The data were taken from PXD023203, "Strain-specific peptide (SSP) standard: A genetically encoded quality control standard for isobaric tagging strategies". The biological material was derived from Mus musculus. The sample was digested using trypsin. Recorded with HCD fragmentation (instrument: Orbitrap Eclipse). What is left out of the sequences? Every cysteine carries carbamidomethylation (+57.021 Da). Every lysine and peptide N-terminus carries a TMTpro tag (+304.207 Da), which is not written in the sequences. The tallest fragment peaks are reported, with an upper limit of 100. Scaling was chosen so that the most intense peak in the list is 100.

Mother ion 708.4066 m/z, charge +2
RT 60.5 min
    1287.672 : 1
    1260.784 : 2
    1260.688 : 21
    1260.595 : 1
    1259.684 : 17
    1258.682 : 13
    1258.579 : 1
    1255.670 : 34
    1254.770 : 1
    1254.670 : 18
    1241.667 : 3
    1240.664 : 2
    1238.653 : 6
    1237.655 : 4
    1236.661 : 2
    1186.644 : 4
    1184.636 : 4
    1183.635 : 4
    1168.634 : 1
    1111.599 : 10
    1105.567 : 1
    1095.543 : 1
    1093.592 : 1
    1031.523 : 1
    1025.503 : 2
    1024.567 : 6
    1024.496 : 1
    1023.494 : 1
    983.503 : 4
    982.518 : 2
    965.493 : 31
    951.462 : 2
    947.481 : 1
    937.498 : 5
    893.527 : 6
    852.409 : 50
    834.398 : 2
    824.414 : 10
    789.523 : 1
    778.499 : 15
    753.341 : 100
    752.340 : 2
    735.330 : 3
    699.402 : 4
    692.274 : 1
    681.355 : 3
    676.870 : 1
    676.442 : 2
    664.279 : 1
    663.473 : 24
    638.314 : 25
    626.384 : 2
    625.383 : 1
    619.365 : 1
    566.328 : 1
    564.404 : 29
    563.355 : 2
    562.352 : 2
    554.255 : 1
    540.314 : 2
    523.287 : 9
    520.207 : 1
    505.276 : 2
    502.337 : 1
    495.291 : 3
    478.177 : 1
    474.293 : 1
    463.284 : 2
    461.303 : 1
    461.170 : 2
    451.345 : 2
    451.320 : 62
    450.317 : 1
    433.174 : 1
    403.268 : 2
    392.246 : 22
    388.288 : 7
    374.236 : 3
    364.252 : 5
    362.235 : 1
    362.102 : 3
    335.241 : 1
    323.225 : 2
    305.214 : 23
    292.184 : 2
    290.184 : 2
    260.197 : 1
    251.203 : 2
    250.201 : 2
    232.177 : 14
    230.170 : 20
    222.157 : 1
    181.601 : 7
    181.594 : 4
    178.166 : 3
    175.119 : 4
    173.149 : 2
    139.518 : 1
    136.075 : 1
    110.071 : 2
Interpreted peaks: whole tag at 305.21, int MDD at 362.10, a1 at 364.25, b1 at 392.25, y1 at 451.32, int MDDV at 461.17, a2 at 495.29, b2-H2O at 505.28, b2 at 523.29, y2 at 564.40, b3 at 638.31, y3 at 663.47, prec-H2O 2+ at 699.40, b4-H2O at 735.33, b4 at 753.34, y4 at 778.50, a5 at 824.41, b5-H2O at 834.40, b5 at 852.41, y5 at 893.53, a6 at 937.50, b6-H2O at 947.48, b6 at 965.49, y6 at 1024.57
Peptide: SMDDVIK
Probability: 0.99
Alternatives: n/a
Backbone bonds with an ion: 6 of 6; Source protein: Aldehyde dehydrogenase, cytosolic 1 (Aldh1a7, O35945); Protein positions: 413-419; Protein's organism: Mus musculus; Order not fixed by the main ion series: none